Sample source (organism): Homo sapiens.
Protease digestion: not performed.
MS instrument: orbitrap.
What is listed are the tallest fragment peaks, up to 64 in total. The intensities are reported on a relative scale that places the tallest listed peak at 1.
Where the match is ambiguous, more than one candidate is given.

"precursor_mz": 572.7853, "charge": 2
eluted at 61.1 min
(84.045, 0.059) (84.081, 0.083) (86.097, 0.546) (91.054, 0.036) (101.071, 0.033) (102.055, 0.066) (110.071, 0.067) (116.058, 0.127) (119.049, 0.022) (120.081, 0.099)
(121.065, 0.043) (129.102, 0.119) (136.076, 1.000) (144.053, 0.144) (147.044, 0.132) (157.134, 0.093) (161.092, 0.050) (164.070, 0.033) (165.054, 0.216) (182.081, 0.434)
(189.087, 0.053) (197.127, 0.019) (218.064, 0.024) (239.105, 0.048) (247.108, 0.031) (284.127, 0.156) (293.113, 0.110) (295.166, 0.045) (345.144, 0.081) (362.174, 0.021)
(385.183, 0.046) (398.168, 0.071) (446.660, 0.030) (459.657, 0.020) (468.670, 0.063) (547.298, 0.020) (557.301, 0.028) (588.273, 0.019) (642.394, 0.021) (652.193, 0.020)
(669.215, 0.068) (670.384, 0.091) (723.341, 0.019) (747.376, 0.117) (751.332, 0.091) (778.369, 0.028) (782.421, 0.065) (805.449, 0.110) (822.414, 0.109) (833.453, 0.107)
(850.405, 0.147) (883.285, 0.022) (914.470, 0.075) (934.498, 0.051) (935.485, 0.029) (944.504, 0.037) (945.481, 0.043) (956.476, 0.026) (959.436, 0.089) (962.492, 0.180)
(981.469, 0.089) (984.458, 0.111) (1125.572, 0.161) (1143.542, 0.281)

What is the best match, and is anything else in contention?
TSDQRYVLY
How sure: confident

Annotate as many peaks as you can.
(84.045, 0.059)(immonium Q-NH3) (84.081, 0.083)(?) (86.097, 0.546)(immonium L/I) (91.054, 0.036)(?) (101.071, 0.033)(immonium Q) (102.055, 0.066)(?) (110.071, 0.067)(?) (116.058, 0.127)(?) (119.049, 0.022)(?) (120.081, 0.099)(?)
(121.065, 0.043)(?) (129.102, 0.119)(?) (136.076, 1.000)(immonium Y) (144.053, 0.144)(?) (147.044, 0.132)(?) (157.134, 0.093)(?) (161.092, 0.050)(a2) (164.070, 0.033)(y1-H2O) (165.054, 0.216)(?) (182.081, 0.434)(y1)
(189.087, 0.053)(b2) (197.127, 0.019)(?) (218.064, 0.024)(?) (239.105, 0.048)(?) (247.108, 0.031)(?) (284.127, 0.156)(?) (293.113, 0.110)(?) (295.166, 0.045)(y2) (345.144, 0.081)(?) (362.174, 0.021)(?)
(385.183, 0.046)(?) (398.168, 0.071)(?) (446.660, 0.030)(?) (459.657, 0.020)(?) (468.670, 0.063)(?) (547.298, 0.020)(internal QRYV) (557.301, 0.028)(y4) (588.273, 0.019)(b5) (642.394, 0.021)(?) (652.193, 0.020)(?)
(669.215, 0.068)(?) (670.384, 0.091)(?) (723.341, 0.019)(a6) (747.376, 0.117)(?) (751.332, 0.091)(b6) (778.369, 0.028)(?) (782.421, 0.065)(?) (805.449, 0.110)(?) (822.414, 0.109)(a7) (833.453, 0.107)(?)
(850.405, 0.147)(b7) (883.285, 0.022)(?) (914.470, 0.075)(?) (934.498, 0.051)(?) (935.485, 0.029)(?) (944.504, 0.037)(?) (945.481, 0.043)(b8-H2O) (956.476, 0.026)(y7) (959.436, 0.089)(?) (962.492, 0.180)(?)
(981.469, 0.089)(?) (984.458, 0.111)(?) (1125.572, 0.161)(?) (1143.542, 0.281)(?)

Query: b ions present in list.
b2, b5, b6 and b7.

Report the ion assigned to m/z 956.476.
mz=956.476; ion=y7; description=the last 7 residues (DQRYVLY), charge 1+

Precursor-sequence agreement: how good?
With a calculated m/z of 572.7853, the error comes to 0.0 ppm.